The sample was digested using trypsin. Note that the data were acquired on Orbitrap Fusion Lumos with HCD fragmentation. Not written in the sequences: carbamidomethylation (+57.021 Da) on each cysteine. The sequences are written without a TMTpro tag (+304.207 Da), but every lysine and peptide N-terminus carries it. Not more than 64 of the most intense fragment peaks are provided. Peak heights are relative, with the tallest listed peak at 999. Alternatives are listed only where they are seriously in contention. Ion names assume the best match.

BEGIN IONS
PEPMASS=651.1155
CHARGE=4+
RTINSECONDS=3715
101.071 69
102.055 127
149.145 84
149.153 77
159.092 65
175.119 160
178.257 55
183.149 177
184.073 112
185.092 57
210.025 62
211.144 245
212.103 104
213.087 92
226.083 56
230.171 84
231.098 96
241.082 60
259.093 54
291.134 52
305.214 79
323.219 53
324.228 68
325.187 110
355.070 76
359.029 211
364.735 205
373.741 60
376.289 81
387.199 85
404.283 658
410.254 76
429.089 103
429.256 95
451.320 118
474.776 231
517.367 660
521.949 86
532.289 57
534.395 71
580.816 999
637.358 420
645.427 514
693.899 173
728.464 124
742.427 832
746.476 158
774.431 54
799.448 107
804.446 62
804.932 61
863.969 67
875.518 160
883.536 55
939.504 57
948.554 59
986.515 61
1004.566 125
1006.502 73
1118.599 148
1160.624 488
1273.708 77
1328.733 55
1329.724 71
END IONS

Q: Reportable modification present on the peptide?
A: Negative.

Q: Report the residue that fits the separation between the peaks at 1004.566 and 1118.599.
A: That is a gap of 114.033, so it matches asparagine (N) (residue mass 114.043).

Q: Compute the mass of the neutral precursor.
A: The expression (m/z − 1.00728) × 4 evaluates to 2600.433 Da.

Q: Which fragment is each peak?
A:
* 175.12 = y1+
* 387.20 = y3+
* 410.25 = y4++
* 474.78 = y5++
* 532.29 = y6++
* 1160.62 = y7+
* 580.82 = y7++
* 1273.71 = y8+
* 637.36 = y8++
* 693.90 = y9++
* 742.43 = y10++
* 799.45 = y11++
* 863.97 = y12++
* 404.28 = b1+
* 517.37 = b2+
* 645.43 = b3+
* 746.48 = b4+
* 875.52 = b5+
* 1004.57 = b6+
* 1118.60 = b7+
* 1328.73 = b9+
* 728.46 = b4-H2O+
* 376.29 = a1+
* 183.15 = internal PL-CO
* 185.09 = internal PD-CO
* 211.14 = internal PL
* 212.10 = internal NP
* 213.09 = internal PD
* 231.10 = internal TE
* 241.08 = internal EE-H2O
* 259.09 = internal EE
* 324.23 = internal PLL
* 325.19 = internal NPL
* 774.43 = internal PDEK
* 986.52 = internal PDEKPD
* 101.07 = immonium Q
* 102.06 = immonium E
* 305.21 = whole tag

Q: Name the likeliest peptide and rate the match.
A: VLQTEENPLLPDEKPDR
Confidence in the match: very high, 99%
Close rivals: none found

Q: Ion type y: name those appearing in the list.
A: y1, y3, y4, y5, y6, y7, y8, y9, y10, y11 and y12.